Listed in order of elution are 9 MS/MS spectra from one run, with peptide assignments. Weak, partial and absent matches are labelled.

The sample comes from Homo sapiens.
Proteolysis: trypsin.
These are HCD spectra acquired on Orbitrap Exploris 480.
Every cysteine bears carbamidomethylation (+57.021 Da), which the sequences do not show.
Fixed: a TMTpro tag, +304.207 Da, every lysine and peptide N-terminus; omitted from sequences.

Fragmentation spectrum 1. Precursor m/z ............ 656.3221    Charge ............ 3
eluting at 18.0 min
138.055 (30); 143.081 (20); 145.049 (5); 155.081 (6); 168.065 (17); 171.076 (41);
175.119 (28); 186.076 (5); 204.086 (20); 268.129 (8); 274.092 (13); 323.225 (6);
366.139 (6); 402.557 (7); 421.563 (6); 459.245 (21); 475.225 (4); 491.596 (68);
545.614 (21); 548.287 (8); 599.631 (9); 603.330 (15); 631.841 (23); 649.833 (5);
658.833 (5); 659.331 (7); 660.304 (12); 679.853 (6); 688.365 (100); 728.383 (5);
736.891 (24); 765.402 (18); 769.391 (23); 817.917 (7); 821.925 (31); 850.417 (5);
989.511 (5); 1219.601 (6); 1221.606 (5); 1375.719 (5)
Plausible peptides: unknown

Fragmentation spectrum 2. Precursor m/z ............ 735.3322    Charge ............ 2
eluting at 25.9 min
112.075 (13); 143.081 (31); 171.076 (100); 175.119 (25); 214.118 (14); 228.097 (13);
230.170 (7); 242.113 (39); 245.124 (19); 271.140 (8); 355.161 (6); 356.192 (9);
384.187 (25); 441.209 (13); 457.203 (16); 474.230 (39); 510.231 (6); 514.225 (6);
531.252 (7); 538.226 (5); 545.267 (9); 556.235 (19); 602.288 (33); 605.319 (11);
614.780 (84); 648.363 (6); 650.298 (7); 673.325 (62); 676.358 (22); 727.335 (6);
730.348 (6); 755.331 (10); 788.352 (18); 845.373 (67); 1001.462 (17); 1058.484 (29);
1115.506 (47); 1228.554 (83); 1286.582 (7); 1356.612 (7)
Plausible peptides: no reliable match

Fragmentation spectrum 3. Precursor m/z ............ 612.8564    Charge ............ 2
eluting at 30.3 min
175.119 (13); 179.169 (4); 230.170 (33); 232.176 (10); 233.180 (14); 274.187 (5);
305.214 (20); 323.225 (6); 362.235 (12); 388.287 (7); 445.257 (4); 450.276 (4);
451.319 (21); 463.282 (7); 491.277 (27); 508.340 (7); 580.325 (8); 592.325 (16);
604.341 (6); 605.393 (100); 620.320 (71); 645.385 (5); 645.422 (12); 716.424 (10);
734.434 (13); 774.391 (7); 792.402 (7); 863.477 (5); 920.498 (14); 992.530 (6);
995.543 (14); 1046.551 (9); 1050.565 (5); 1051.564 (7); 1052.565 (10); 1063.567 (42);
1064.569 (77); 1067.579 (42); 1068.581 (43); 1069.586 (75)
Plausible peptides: no peptide assigned

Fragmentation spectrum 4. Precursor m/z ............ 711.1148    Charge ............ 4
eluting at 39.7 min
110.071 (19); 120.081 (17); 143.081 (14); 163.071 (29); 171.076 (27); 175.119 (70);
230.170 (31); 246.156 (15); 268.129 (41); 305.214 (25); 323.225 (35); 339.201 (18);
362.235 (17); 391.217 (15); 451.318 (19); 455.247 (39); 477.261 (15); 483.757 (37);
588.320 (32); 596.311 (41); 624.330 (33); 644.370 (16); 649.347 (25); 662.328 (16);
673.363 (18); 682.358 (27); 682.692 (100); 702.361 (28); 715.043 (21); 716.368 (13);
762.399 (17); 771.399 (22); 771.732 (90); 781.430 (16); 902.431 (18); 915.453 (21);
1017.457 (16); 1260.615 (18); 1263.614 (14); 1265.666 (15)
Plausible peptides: unidentified

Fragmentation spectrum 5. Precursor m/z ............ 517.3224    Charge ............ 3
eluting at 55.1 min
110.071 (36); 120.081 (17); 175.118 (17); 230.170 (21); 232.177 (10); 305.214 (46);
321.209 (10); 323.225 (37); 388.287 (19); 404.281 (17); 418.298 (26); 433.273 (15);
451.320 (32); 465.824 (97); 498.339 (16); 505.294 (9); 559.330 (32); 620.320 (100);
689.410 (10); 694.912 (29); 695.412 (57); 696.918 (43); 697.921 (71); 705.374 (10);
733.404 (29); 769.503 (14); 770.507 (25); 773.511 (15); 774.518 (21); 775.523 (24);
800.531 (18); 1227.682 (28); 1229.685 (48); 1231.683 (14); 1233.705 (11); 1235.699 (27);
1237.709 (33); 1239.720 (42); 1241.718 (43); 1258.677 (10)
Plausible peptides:
1) AEDLPLRK: tentative, 55%
Annotation: 305.214 is whole tag; 451.320 is y1+; 465.824 is y5++; 505.294 is b2+; 620.320 is b3+; 733.404 is b4+; 800.531 is y4-NH3+

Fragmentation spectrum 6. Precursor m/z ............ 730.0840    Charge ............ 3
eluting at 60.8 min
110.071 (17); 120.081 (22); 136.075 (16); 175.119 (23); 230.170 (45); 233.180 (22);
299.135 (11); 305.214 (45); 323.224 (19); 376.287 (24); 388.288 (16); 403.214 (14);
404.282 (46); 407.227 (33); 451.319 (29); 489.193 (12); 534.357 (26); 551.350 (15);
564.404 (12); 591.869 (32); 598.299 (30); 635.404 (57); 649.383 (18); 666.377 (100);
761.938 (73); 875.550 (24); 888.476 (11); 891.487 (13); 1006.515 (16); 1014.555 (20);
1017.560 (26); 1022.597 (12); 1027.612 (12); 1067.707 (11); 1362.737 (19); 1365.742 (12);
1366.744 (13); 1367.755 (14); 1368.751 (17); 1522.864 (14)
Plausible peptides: no reliable match

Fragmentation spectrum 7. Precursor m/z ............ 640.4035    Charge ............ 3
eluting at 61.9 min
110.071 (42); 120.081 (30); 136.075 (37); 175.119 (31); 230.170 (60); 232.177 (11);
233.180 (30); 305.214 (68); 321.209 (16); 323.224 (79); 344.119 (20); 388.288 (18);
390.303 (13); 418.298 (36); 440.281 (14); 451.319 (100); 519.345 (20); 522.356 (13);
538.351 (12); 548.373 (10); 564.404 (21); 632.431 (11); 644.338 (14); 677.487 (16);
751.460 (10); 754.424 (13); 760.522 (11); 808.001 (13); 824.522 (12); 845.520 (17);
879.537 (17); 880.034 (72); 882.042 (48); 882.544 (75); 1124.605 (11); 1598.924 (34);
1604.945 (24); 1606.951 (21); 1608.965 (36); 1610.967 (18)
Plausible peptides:
1) LTITKDTSK: good, 90%
Backbone bonds with an ion: 6 of 8; Organism: Homo sapiens; Order not fixed by the main ion series: T4-K5, D6-T7
Annotation: 305.214 is whole tag; 390.303 is a1+; 418.298 is b1+; 451.319 is y1+; 519.345 is b2+; 538.351 is y2+; 632.431 is b3+; 751.460 is y8++; 754.424 is y4+

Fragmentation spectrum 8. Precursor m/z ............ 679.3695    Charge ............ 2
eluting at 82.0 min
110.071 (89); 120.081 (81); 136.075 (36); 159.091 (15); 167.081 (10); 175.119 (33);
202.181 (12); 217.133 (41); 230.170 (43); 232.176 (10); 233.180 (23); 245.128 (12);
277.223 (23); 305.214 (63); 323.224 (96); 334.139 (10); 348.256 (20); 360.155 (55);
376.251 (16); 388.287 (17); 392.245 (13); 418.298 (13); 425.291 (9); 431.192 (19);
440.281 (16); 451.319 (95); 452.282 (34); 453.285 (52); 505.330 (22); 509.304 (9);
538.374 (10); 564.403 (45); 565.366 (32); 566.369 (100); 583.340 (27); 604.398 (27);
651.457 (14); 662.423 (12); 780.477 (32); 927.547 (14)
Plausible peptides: no confident match

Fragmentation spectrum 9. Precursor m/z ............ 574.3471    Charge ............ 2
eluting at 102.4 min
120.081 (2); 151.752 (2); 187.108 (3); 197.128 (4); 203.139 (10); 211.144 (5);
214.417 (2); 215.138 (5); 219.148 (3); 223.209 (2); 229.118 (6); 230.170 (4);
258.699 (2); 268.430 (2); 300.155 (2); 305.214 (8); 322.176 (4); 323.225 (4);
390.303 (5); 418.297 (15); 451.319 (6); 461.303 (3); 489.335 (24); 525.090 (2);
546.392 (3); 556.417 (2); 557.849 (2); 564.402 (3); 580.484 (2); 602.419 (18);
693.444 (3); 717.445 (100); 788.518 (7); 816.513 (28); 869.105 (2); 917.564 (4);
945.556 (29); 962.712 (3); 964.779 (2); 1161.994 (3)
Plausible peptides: unknown